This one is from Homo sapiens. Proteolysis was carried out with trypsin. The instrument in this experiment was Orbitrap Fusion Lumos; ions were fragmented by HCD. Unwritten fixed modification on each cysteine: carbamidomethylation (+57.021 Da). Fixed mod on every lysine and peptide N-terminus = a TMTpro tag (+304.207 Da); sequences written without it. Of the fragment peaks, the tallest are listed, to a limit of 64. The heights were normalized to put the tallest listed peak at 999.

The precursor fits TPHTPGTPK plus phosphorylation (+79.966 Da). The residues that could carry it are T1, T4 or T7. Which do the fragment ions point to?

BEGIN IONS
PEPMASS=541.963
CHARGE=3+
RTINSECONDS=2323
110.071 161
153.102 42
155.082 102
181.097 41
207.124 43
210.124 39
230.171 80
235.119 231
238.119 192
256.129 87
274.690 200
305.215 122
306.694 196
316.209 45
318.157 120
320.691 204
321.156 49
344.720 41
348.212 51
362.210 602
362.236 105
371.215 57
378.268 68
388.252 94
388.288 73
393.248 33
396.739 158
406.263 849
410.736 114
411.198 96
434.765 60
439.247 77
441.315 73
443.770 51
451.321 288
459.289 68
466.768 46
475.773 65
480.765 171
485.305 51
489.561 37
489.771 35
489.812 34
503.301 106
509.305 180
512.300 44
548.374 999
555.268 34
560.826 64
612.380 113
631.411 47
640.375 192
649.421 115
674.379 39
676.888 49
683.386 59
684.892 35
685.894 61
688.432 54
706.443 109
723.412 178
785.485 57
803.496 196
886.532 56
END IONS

Compatible with b3++ at 320.691, b1 at 406.263 and b3 at 640.375: T4. Not compatible: T1. The ion evidence from y3 at 649.421, y4 at 706.443 and y5 at 803.496 matches a modified T4 and not a modification on T7. Position of the modification: T4. Written out: TPHT(ph)PGTPK.

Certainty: 0.99
Peaks accounted for: 548.374 [y2], 406.263 [b1], 362.210 [b4-H3PO4++], 451.321 [y1], 235.119 [internal PH], 320.691 [b3++], 274.690 [y2++], 803.496 [y5], 640.375 [b3], 238.119 [internal PGT-H2O], 509.305 [prec-H3PO4+++], 723.412 [b4-H3PO4], 110.071 [imm. H], 305.215 [tag ion], 649.421 [y3], 410.736 [b5-H3PO4++], 612.380 [a3], 706.443 [y4], 155.082 [internal PG], 411.198 [b4++], 256.129 [internal PGT], 439.247 [b6-H3PO4++], 378.268 [a1], 560.826 [y8-H3PO4++], 785.485 [y5-H2O], 886.532 [y6-H3PO4], 688.432 [y4-H2O], 443.770 [y6-H3PO4++], 485.305 [b2-H2O], 631.411 [y3-H2O], 316.209 [y3-H2O++], 512.300 [y7-H3PO4++], 207.124 [internal PH-CO], 344.720 [y4-H2O++], 489.771 [b7-H3PO4++], 393.248 [y5-H2O++]